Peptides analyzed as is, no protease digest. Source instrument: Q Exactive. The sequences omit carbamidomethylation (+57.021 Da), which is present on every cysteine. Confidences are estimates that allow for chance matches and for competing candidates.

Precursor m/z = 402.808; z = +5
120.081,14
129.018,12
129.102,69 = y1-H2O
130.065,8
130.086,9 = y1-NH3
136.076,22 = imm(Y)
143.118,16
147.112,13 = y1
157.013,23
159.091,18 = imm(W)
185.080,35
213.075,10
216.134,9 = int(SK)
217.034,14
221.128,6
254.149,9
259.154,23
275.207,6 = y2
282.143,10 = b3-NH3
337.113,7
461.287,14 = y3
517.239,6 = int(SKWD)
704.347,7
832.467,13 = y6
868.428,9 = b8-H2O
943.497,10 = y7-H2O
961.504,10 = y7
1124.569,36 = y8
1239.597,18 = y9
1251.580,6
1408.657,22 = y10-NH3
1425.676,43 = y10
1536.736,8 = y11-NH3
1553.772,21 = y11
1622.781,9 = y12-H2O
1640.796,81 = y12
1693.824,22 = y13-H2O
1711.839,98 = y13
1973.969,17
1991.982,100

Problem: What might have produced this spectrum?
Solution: QGLASKWDYEKNEWKK
Confidence: secure, 99%